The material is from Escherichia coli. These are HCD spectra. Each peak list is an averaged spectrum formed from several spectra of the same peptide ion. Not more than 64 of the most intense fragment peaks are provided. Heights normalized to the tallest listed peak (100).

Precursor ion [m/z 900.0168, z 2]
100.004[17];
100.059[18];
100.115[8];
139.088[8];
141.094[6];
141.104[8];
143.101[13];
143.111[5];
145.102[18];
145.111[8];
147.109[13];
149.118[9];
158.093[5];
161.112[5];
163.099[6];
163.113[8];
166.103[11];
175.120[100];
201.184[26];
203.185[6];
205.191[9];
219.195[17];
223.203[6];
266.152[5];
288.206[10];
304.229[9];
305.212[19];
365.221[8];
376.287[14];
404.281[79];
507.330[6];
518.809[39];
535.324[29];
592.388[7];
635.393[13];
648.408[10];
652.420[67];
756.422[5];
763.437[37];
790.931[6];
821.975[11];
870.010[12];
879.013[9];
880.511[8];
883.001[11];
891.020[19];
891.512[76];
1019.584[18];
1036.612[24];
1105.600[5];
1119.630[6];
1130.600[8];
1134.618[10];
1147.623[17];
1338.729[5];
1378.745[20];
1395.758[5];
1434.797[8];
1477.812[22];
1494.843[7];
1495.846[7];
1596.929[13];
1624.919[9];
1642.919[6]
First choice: [iTRAQ8plex]-VMIDNNRPPAVLR, confident
Mods: an iTRAQ 8-plex tag on the N-terminus | Matched intensity: 65% | Cleavages seen: 7 of 12 | Species: Escherichia coli | Order not fixed by the main ion series: N5-R7, P8-V11
Peak labels: y1+ at 175.120; y2+ at 288.206; y6+ at 652.420; y9+ at 1036.612; y9++ at 518.809; y12+ at 1395.758; b1+ at 404.281; b2+ at 535.324; b3+ at 648.408; b4+ at 763.437; b7+ at 1147.623; b11++ at 756.422; b12+ at 1624.919; y1-NH3+ at 158.093; y6-NH3+ at 635.393; y9-NH3+ at 1019.584; y10-NH3+ at 1134.618; y12-NH3+ at 1378.745; b7-NH3+ at 1130.600; a1+ at 376.287; a2+ at 507.330; a7+ at 1119.630; a12+ at 1596.929; p-H2O++ at 891.020; p-NH3++ at 891.512; int. PPA at 266.152; int. PPAV at 365.221; intact tag at 305.212